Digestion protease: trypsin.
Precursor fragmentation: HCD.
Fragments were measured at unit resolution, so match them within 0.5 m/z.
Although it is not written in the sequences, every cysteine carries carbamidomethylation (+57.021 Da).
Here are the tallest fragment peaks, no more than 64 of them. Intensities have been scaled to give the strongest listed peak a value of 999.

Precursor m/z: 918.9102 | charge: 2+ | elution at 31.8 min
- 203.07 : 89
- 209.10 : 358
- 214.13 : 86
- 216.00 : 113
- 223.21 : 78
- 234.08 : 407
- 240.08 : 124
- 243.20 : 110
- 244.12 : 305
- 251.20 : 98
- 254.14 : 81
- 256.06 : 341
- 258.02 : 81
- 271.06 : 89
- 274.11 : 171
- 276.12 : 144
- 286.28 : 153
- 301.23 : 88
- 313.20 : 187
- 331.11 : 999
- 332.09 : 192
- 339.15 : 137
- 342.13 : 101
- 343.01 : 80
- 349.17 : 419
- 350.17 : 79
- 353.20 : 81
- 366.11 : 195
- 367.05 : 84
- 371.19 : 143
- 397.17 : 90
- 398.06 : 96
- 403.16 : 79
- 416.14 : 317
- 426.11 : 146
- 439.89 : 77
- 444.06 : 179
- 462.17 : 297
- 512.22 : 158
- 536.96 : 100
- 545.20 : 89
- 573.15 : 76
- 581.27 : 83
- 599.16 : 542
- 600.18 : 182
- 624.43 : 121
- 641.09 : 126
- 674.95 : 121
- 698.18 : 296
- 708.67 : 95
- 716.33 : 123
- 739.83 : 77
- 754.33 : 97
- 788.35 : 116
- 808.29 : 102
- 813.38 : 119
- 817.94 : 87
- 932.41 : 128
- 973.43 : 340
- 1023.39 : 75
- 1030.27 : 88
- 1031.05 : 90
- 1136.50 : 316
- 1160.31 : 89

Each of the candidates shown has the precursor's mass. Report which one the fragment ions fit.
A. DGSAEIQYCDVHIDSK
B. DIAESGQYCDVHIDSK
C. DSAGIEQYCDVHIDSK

Candidate C.

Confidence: confident
Fragment annotation: y2 at 234.08 | y3 at 349.17 | y4 at 462.17 | y5 at 599.16 | y7 at 813.38 | y8 at 973.43 | y9 at 1136.50 | y14^2 at 817.94 | b2 at 203.07 | b3 at 274.11 | b4 at 331.11 | b6 at 573.15 | y5-H2O at 581.27 | b3-H2O at 256.06 | b5-H2O at 426.11 | a5 at 416.14 | a6 at 545.20 | y3 13C at 350.17 | y5 13C at 600.18